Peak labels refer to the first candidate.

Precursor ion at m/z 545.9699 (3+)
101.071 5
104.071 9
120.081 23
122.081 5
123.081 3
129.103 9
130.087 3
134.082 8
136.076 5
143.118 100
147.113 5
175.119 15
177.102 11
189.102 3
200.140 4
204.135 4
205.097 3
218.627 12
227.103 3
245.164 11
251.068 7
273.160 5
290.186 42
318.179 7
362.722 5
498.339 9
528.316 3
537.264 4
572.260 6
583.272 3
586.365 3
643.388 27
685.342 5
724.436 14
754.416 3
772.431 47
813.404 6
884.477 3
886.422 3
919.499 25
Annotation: 101.071 immonium Q, 175.119 y1, 227.103 b3-H2O 2+, 362.722 y6 2+, 498.339 y4, 572.260 b4, 685.342 b5, 724.436 y6, 813.404 b6
What it could be:
1. (cam)-RPC(cam)TIQVPEPILR - 35%
Measured neutral mass: 1634.888 Da

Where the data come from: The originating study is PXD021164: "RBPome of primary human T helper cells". Organism of origin: Homo sapiens. The sample: material: CD4+ T helper cells (TH0 culture); treatment: UV crosslinking; extract: oligo-dT RNA interactome capture eluate, RNase treated. Proteolysis was carried out with trypsin. Instrument: Q Exactive HF, HCD.